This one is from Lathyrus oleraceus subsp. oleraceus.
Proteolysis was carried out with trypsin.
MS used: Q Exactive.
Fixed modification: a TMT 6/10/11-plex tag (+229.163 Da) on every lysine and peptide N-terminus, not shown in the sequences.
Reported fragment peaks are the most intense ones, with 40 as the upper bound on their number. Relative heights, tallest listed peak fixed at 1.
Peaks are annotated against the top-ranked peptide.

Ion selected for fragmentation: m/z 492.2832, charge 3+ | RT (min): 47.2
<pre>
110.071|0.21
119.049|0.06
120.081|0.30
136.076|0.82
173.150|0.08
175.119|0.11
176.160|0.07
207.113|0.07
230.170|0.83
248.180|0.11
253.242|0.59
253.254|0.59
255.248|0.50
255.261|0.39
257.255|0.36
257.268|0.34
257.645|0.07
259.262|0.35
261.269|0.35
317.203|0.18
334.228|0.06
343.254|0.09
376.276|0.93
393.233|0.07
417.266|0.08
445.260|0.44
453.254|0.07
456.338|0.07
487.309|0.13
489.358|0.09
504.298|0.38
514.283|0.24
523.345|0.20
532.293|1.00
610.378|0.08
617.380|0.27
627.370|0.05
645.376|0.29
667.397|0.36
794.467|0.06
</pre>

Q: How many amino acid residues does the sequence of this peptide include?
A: A total of 9 residues.

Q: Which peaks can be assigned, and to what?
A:
* 376.276 = y(1) +K
* 523.345 = y(2) +F
* 610.378 = y(3) +S
* 667.397 = y(4) +G
* 317.203 = b(1) +S
* 445.260 = b(2) +Q
* 532.293 = b(3) +S
* 645.376 = b(4) +L
* 514.283 = b(3)-H2O
* 627.370 = b(4)-H2O
* 417.266 = a(2)
* 504.298 = a(3)
* 617.380 = a(4)
* 120.081 = imm(F)
* 136.076 = imm(Y)
* 230.170 = tag ion

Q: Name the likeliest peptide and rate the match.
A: SQSLYGSFK - secure

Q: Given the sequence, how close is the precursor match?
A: Expected m/z 492.2817; deviation +3.0 ppm.

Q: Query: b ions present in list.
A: b1, b2, b3 and b4.